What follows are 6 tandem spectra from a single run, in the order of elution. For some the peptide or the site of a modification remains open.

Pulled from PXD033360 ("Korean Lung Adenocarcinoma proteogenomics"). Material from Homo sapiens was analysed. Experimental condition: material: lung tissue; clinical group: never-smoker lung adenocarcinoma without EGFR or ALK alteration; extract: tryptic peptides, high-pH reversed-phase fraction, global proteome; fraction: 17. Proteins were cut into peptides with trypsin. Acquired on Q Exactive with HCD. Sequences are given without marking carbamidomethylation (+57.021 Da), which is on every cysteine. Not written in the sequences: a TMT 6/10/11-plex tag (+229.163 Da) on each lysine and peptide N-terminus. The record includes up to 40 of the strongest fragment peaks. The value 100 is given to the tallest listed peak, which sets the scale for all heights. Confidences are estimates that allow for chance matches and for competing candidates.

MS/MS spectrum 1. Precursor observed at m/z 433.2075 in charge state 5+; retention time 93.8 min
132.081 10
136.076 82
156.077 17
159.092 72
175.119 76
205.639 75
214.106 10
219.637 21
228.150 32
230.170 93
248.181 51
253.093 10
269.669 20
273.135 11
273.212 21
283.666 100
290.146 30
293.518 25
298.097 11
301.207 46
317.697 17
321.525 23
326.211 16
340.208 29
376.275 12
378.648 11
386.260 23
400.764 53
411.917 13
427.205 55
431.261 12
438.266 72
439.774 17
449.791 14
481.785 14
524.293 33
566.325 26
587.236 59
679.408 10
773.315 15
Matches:
* AHQLVM(+15.99)EGYNWCHDR as its M+1 isotope (prob. 0.90)
Share of listed intensity explained: 64%
Backbone bonds with an ion: 9 of 14
Fragment annotation: Imm-Y at 136.076 | Imm-W at 159.092 | y1 at 175.119 | y3^2 at 214.106 | b2^2 at 219.637 | tag ion at 230.170 | HD internal at 253.093 | a1 at 273.212 | b3^2 at 283.666 | y2 at 290.146 | CH internal at 298.097 | b1 at 301.207 | b4^2 at 340.208 | y5-17^2 at 378.648 | y3 at 427.205 | b2 at 438.266 | b3 at 566.325 | y4 at 587.236 | b4 at 679.408 | y5 at 773.315

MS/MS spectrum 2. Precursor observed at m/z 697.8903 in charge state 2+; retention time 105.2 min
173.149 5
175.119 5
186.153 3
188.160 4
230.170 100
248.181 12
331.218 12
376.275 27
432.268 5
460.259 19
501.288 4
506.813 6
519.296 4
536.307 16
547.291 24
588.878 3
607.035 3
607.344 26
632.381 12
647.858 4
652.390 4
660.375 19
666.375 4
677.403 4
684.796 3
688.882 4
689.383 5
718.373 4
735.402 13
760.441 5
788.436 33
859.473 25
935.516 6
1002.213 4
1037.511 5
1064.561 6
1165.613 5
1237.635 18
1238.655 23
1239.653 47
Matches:
* TESLQACK (prob. 0.50)
* TESIQACK (prob. 0.50)
Fragment annotation (top candidate): tag ion at 230.170 | b1 at 331.218 | y1 at 376.275 | a2 at 432.268 | b2 at 460.259 | a3 at 519.296 | y2 at 536.307 | b3 at 547.291 | y3 at 607.344 | a4 at 632.381 | b4 at 660.375 | p-18^2 at 688.882 | p-17^2 at 689.383 | y4-17 at 718.373 | y4 at 735.402 | a5 at 760.441 | b5 at 788.436 | b6 at 859.473 | y6 at 935.516 | y7 at 1064.561

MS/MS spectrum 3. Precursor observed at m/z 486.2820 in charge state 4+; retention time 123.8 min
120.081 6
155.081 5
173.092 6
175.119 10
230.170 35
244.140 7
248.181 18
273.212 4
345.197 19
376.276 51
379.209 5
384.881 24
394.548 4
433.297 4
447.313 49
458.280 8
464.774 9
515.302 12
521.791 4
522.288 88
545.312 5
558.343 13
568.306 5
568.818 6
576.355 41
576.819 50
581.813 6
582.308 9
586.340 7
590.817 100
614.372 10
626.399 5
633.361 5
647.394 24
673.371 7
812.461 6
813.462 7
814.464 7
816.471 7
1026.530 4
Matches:
* DLSQVRDHLAEAK as its M+2 isotope (prob. 0.99)
Share of listed intensity explained: 67%
Backbone bonds with an ion: 11 of 12
Protein: A-kinase anchor protein 9 (AKAP9, Q99996)
Fragment annotation: tag ion at 230.170 | b1 at 345.197 | y1 at 376.276 | y2 at 447.313 | b2 at 458.280 | b6^2 at 464.774 | b7^2 at 522.288 | b3 at 545.312 | y3-18 at 558.343 | y3 at 576.355 | b8-18^2 at 581.813 | b8-17^2 at 582.308 | b8^2 at 590.817 | y4 at 647.394 | b4 at 673.371

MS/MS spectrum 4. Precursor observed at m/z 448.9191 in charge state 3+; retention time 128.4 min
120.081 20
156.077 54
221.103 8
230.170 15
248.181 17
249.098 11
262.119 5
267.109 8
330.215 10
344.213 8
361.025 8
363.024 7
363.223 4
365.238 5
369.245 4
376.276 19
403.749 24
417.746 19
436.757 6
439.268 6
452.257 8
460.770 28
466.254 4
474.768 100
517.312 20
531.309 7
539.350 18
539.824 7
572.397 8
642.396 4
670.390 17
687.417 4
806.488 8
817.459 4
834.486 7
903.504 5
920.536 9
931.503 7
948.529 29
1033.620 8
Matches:
* RLGMFNIQH (prob. 0.98)
Share of listed intensity explained: 61%
Backbone bonds with an ion: 5 of 8
Protein: Alpha-1-antitrypsin (SERPINA1, P01009)
Cleavage: one end was not made by the enzyme
Fragment annotation: Imm-F at 120.081 | y1 at 156.077 | tag ion at 230.170 | FN internal at 262.119 | y2-17 at 267.109 | b4^2 at 344.213 | b5^2 at 417.746 | b6-17^2 at 466.254 | b6^2 at 474.768 | b7^2 at 531.309 | b3-17 at 539.350 | b4-17 at 670.390 | b4 at 687.417 | a5 at 806.488 | b5-17 at 817.459 | b5 at 834.486 | a6 at 920.536 | b6-17 at 931.503 | b6 at 948.529

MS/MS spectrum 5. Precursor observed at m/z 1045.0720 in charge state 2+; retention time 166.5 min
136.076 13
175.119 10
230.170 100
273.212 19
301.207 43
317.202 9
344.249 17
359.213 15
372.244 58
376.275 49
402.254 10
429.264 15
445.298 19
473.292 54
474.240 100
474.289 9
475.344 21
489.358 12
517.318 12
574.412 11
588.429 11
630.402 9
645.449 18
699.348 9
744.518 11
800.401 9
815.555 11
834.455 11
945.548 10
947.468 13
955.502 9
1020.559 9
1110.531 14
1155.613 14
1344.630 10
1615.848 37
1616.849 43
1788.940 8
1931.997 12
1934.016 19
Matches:
* AATPYTVSIYGVIQGYR as its M+1 isotope (prob. 0.98)
Share of listed intensity explained: 51%
Backbone bonds with an ion: 8 of 16
Protein: Tenascin (TNC, P24821)
Fragment annotation: Imm-Y at 136.076 | y1 at 175.119 | tag ion at 230.170 | a1 at 273.212 | b1 at 301.207 | a2 at 344.249 | b2 at 372.244 | a3 at 445.298 | b3 at 473.292 | b6 at 834.455 | y8 at 955.502 | b8 at 1020.559 | y10 at 1155.613 | y14 at 1615.848 | y14 isotope at 1616.849
Likely interfering peptide: EDPQTFYYAVAVVK, 2+, precursor 1044.57. Ions: y1 at 376.275 | b2 at 474.240 | y2 at 475.344 | y3 at 574.412 | y4 at 645.449 | b4 at 699.348 | y5 at 744.518 | b5 at 800.401 | y6 at 815.555 | b6 at 947.468 | b7 at 1110.531 | b9 at 1344.630

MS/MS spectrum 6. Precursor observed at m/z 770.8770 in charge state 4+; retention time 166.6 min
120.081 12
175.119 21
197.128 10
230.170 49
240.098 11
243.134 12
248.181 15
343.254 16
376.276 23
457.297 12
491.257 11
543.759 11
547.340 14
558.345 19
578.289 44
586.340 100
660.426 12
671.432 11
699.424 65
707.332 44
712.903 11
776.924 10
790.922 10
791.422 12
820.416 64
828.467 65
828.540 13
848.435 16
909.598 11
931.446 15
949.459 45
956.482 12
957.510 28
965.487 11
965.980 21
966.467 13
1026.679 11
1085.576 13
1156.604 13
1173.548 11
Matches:
* IGGELEEQAVM(+15.99)LEDFSHELESTQSR as its M+1 isotope (prob. 0.99)
Share of listed intensity explained: 74%
Backbone bonds with an ion: 16 of 24
Protein: Syntaxin-6 (STX6, O43752)
Fragment annotation: Imm-F at 120.081 | y1 at 175.119 | tag ion at 230.170 | EL internal at 243.134 | b1 at 343.254 | b3 at 457.297 | y4 at 491.257 | y9^2 at 543.759 | a4 at 558.345 | y5 at 578.289 | b4 at 586.340 | a5 at 671.432 | b5 at 699.424 | y6 at 707.332 | y7 at 820.416 | b6 at 828.467 | y8-18 at 931.446 | y8 at 949.459 | b7 at 957.510 | b8 at 1085.576 | b9 at 1156.604 | y10 at 1173.548